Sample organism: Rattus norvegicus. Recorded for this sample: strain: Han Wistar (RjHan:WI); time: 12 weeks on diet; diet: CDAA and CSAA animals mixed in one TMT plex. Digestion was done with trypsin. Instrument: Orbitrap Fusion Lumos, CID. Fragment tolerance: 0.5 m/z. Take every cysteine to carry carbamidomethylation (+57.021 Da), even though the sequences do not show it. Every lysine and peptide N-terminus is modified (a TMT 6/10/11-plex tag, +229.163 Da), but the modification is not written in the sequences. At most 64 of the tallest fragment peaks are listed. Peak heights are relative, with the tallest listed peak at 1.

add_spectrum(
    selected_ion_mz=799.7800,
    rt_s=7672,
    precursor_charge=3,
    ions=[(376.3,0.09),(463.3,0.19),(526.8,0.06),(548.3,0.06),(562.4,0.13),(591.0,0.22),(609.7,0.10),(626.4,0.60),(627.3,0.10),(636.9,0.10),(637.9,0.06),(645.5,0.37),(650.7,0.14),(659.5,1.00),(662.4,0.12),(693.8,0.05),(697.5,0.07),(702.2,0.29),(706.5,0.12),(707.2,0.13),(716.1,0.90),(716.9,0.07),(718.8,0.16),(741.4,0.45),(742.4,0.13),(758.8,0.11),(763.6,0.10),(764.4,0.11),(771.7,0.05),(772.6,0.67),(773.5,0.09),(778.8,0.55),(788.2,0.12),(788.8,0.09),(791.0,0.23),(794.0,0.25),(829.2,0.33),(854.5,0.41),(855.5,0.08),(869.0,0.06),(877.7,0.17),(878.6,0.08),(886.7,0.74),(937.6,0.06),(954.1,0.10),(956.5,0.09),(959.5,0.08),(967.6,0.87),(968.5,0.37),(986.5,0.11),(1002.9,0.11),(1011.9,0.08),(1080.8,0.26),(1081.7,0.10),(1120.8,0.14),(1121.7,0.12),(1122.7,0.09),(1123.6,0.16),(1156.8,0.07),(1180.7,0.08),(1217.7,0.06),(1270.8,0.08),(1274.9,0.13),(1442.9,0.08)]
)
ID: SLNLNTNHGHILLDYSK
How sure: confident
Elemental formula: C101[13C]8H175N27[15N]2O31; Monoisotopic mass: 2396.3218 Da; Precursor mass error: -1.5 ppm; Intensity explained: 68%; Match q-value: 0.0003; Protein match: Glucose-6-phosphate isomerase (Gpi, Q6P6V0); Species: Rattus norvegicus; Measured neutral mass: 2396.318 Da; Peptide ends: one end was not made by the enzyme; Stretches of unproven order: S1-N7
Peak assignments:
y1	376.3
y2	463.3
y3	626.4
y4	741.4
y5	854.5
y6	967.6
y7	1080.8
y8	1217.7
y8 2+	609.7
y9	1274.9
y10 2+	706.5
b7	986.5
b8	1123.6
b8 2+	562.4
b9	1180.7
b9 2+	591.0
b10 2+	659.5
b11 2+	716.1
b12 2+	772.6
b13 2+	829.2
b14 2+	886.7
b16 2+	1011.9
y10-H2O 2+	697.5
b14-H2O 2+	877.7
y11 2+ or b12-H2O 2+	763.6
precursor-H2O 3+	794.0
y3 iso1	627.3
y4 iso1	742.4
y6 iso1	968.5
y7 iso1	1081.7